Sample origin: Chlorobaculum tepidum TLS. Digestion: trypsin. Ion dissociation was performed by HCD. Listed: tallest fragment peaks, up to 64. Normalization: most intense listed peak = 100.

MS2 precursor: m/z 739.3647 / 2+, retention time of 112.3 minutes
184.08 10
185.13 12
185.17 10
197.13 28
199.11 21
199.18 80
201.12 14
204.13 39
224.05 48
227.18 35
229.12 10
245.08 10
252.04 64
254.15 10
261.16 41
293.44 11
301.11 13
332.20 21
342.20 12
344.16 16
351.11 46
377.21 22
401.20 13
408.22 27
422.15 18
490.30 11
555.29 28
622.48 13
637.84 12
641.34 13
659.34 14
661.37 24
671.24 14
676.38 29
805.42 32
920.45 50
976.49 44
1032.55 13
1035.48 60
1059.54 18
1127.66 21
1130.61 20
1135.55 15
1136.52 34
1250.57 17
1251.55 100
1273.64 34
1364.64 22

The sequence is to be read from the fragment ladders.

The precursor's neutral mass is 1476.715 Da, given m/z 739.3647 and charge 2+.

Starting from water plus a proton (19.018), the y series reads from the C-terminus:
y? 377.21: +358.19 = a gap of unknown composition
y? 490.30: +113.09 = L/I
y? 676.38: +186.08 = W
y? 805.42: +129.04 = E
y? 920.45: +115.03 = D
y? 1035.48: +115.03 = tentatively D
y? 1136.52: +101.04 = T
y? 1251.55: +115.03 = D
y? 1364.64: +113.09 = L/I
Intact peptide (MH+) less the final y ion: 113.08 = L/I

Here is the b series, read from the N-terminus and starting from a proton (1.007):
b2 227.18: +226.17 = tentatively L/I + L/I
b3 342.20: +115.02 = D

Putting the steps together: LLDT[115.03 Da]DEWL[358.19 Da]. This is not a full sequence. Read L as L or I.

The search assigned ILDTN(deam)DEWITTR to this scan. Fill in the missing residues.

N(deam) accounts for the 115.03 gap (calc. 115.027).
TTR accounts for the 358.19 gap (calc. 358.196).
Peptide mass: 1476.710 Da (calculated).

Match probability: 99%
Interpreted peaks:
mz,ion
199.18,a2
227.18,b2
342.20,b3
377.21,y3
490.30,y4
676.38,y5
805.42,y6
920.45,y7
1035.48,y8
1136.52,y9
1251.55,y10
1364.64,y11